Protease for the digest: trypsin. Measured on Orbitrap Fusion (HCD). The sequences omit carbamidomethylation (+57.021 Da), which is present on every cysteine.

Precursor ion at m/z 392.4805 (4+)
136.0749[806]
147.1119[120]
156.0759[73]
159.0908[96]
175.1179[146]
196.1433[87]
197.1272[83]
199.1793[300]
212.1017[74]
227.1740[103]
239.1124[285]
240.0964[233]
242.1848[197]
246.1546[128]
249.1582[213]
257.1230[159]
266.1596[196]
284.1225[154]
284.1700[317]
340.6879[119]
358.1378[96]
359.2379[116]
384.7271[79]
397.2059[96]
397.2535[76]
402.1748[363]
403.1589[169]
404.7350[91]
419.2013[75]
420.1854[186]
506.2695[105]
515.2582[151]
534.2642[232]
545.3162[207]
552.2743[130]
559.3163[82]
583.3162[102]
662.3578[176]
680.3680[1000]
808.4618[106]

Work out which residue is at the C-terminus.
It is lysine (K).

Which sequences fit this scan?
QQYIILKPGEIHK - very high

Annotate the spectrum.
| m/z | ion |
|---|---|
| 136.0749 | imm Y |
| 147.1119 | y1 |
| 199.1793 | internal-II-CO |
| 227.1740 | internal-II |
| 239.1124 | b2-H2O |
| 240.0964 | b2-NH3 |
| 242.1848 | internal-LK |
| 257.1230 | b2 |
| 266.1596 | y2-H2O |
| 284.1225 | internal-PGE |
| 284.1700 | y2 |
| 340.6879 | y6 2+ |
| 397.2059 | internal-PGEI |
| 397.2535 | y3 |
| 402.1748 | b3-H2O |
| 403.1589 | b3-NH3 |
| 404.7350 | y7 2+ |
| 420.1854 | b3 |
| 515.2582 | b4-H2O |
| 534.2642 | internal-PGEIH |
| 583.3162 | y5 |
| 662.3578 | y6-H2O |
| 680.3680 | y6 |
| 808.4618 | y7 |

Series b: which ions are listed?
b2 and b3.

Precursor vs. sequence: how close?
The calculated m/z is 392.4805, so the error is 0.0 ppm.

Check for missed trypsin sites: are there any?
No missed sites.

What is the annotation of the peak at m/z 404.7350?
What appears at m/z 404.7350 is y7 2+, namely the last 7 residues (KPGEIHK), charge 2+.